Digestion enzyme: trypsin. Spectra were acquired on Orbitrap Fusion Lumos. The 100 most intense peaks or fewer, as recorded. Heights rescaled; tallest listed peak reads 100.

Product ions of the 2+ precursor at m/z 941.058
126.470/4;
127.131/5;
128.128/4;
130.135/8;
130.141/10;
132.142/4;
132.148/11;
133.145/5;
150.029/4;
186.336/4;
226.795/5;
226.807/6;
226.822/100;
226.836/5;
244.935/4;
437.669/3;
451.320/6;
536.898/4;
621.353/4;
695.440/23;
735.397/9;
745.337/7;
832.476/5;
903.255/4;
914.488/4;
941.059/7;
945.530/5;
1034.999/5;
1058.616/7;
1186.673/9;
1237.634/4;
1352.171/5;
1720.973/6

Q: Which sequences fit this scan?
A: [+304.2071]-NTTNPLLQPFK[+304.2071] (prob. 0.99)

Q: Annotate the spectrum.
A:
451.320 → y1
695.440 → y3
621.353 → b3
735.397 → b4
945.530 → b6
1058.616 → b7
1186.673 → b8
941.059 → prec²⁺
127.131 → tag reporter
128.128 → tag reporter
130.135 → tag reporter
130.141 → tag reporter
132.142 → tag reporter
132.148 → tag reporter
133.145 → tag reporter

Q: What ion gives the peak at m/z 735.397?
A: m/z 735.397 = b4; the first 4 residues (NTTN), charge 1+.

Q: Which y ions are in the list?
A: y1 and y3.

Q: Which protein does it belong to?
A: Peptidyl-dipeptidase (dcp, Q6MII6), residues 2 to 12.